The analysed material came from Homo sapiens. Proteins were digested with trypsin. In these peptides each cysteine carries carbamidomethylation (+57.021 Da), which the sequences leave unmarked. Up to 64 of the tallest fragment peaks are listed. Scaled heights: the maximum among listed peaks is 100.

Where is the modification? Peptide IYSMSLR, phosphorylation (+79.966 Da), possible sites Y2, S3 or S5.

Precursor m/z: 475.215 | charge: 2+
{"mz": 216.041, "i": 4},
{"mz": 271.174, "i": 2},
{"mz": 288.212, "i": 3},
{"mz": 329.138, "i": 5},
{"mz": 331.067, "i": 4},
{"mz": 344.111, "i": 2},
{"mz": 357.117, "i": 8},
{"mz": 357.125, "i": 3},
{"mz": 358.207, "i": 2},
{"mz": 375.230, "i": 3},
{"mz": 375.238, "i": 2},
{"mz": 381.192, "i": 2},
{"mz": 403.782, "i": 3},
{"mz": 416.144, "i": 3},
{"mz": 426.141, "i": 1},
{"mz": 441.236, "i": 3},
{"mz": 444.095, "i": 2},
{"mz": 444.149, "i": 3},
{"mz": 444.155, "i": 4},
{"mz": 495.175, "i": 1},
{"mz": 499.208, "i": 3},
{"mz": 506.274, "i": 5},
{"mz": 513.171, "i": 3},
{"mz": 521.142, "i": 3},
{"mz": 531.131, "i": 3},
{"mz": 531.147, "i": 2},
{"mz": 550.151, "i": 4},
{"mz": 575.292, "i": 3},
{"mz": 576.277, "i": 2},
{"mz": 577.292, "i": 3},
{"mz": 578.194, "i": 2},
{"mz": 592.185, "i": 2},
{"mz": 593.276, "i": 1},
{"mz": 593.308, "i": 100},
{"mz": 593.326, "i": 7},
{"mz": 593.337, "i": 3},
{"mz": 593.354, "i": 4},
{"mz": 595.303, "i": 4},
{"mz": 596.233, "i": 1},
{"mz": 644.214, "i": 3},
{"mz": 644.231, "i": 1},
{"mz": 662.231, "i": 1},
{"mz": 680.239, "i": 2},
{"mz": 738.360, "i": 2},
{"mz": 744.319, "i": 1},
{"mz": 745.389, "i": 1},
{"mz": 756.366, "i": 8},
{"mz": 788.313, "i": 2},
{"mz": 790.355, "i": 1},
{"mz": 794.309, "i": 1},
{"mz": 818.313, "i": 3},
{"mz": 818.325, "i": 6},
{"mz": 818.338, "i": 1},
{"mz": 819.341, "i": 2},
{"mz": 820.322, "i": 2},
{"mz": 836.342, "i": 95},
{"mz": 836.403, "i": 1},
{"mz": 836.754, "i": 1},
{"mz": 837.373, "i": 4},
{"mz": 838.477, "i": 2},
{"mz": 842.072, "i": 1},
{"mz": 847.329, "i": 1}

The answer is Y2, corresponding to IY(ph)SMSLR. Evidence: b2 at 357.117 and y5 at 593.308. Fits Y2. Does not fit S3. Fits Y2, not S5: b2 at 357.117, y4 at 506.274 and y5 at 593.308.

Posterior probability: 99%
Peaks accounted for: {"216.04": "imm Y(ph)", "271.17": "y2-NH3", "357.12": "b2", "358.21": "y3-NH3", "375.24": "y3", "426.14": "b3-H2O", "444.16": "b3", "506.27": "y4", "575.29": "y5-H2O", "576.28": "y5-NH3", "593.31": "y5", "644.21": "b5-H2O", "662.23": "b5", "818.33": "y6-H2O", "836.34": "y6"}